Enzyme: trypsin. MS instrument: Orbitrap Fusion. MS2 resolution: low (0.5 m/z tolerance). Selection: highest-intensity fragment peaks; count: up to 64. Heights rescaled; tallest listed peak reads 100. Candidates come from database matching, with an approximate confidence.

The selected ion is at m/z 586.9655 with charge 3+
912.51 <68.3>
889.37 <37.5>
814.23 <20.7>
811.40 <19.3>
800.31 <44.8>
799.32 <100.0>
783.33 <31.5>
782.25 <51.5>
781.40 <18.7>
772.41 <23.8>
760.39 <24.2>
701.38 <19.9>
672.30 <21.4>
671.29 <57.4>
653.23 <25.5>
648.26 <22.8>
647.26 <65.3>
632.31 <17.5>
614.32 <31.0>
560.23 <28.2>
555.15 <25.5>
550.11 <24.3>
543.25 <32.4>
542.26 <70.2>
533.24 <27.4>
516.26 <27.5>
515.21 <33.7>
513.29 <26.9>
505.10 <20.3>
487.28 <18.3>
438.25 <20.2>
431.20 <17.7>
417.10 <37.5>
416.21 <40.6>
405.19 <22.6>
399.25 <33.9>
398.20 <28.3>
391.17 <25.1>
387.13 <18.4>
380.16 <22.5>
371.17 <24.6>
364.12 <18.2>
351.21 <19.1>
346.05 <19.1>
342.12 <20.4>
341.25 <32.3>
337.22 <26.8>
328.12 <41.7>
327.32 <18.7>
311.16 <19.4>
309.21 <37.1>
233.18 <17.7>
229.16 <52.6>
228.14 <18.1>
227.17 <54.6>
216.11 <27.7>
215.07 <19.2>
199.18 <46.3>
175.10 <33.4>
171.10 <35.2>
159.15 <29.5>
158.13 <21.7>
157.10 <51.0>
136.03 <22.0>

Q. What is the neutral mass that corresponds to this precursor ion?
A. M = (m/z − 1.00728) × 3 = 1757.875 Da.

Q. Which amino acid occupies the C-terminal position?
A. Residue: arginine (R).

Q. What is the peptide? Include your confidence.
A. QFSAVVSQLQEFYGR - secure

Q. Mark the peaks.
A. 799.32 y6, 542.26 y4, 912.51 y7, 671.29 y5, 157.10 y1-H2O, 800.31 y6 isotope, 416.21 b4-H2O, 515.21 b5-H2O, 175.10 y1, 543.25 y4 isotope, 533.24 b5, 136.03 Imm-Y, 672.30 y5 isotope, 701.38 b7-H2O, 215.07 y2-NH3, 351.21 b7-H2O^2, 632.31 b6

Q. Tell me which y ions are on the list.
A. y1, y4, y5, y6 and y7.